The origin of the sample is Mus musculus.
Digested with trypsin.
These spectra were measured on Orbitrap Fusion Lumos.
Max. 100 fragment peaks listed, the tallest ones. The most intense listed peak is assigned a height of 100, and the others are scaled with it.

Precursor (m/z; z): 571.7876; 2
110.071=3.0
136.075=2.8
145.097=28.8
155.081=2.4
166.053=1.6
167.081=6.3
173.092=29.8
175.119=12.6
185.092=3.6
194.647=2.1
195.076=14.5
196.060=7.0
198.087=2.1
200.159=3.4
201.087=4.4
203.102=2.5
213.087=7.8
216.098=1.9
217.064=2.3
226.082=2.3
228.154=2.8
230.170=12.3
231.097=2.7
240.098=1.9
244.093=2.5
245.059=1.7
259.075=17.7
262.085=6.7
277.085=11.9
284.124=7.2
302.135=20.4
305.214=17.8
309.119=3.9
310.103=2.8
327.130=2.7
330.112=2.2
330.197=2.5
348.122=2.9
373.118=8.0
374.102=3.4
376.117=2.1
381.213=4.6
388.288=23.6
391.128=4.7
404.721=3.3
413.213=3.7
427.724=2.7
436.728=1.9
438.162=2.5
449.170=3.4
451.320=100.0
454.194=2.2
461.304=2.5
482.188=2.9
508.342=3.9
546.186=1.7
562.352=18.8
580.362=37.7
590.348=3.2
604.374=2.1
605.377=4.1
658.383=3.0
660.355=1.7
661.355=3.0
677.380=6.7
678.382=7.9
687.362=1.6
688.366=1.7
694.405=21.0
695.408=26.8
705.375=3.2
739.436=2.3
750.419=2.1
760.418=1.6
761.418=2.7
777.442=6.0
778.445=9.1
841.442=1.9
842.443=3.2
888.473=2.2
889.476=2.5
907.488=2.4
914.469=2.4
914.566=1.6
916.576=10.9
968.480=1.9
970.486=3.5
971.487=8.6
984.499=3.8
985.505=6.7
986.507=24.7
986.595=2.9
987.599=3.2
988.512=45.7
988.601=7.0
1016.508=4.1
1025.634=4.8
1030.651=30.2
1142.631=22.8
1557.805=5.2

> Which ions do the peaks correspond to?
451.320 y1 +K(tmtpro)
580.362 y2 +E
694.405 y3 +N
841.442 y4 +M(ox)
970.486 y5 +E
173.092 b2 +TA
302.135 b3 +E
449.170 b4 +M(ox)
562.352 y2-H2O
677.380 y3-NH3
777.442 y4-CH4SO
155.081 b2-H2O
284.124 b3-H2O
546.186 b5-NH3
145.097 a2
330.112 int. AEM(ox)-H2O
348.122 int. AEM(ox)
373.118 int. EM(ox)N-H2O
391.128 int. EM(ox)N
305.214 intact tag

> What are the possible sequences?
TAEM(ox)NEK(tmtpro) 0.99

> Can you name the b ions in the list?
b2, b3 and b4.

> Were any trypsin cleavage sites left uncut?
No, none.